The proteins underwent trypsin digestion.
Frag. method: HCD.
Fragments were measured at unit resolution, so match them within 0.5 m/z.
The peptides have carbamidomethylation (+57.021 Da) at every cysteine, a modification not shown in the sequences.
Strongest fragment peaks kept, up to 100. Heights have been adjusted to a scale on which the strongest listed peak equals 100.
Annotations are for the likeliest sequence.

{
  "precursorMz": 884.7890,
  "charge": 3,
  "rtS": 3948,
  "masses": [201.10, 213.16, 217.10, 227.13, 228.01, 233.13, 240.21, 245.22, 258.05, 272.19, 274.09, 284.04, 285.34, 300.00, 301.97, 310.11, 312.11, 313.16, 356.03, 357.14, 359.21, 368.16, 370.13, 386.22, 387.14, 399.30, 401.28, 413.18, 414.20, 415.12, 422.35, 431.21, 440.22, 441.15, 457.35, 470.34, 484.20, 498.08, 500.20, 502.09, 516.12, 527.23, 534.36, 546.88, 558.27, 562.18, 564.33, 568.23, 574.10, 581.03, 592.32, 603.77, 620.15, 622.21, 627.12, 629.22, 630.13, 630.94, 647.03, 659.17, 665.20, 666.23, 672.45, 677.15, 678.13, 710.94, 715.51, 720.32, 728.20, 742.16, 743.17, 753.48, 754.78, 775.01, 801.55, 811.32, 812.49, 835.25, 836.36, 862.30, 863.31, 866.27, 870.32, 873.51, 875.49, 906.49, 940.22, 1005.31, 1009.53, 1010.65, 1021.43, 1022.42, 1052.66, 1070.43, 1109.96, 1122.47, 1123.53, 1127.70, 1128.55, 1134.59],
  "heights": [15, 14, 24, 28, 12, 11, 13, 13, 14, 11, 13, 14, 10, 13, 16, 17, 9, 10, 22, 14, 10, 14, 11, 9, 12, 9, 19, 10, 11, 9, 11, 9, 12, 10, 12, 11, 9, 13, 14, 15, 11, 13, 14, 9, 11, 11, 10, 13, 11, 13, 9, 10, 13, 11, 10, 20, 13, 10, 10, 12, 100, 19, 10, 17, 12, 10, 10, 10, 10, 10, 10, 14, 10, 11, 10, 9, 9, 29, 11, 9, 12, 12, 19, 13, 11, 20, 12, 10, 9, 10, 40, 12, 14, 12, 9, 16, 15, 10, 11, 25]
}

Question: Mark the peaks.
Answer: 310.11 = y2 +YK, 568.23 = y4 +EE, 665.20 = y5 +P, 835.25 = y7 +GI, 906.49 = y8 +A, 1021.43 = y9 +D, 1134.59 = y10 +L, 227.13 = b2 +IL, 413.18 = b4 +AD, 500.20 = b5 +S, 629.22 = b6 +E, 870.32 = b8 +IQ, 1070.43 = b10 +SL, 666.23 = y5 isotope, 836.36 = y7 isotope, 1022.42 = y9 isotope

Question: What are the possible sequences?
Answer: ILADSEIQSLGPFFLDAGIPEEYK
Certainty: very strong

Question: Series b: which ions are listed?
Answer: b2, b4, b5, b6, b8 and b10.

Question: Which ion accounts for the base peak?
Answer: The identity of the m/z 665.20 peak is y5: the last 5 residues (PEEYK), charge 1+.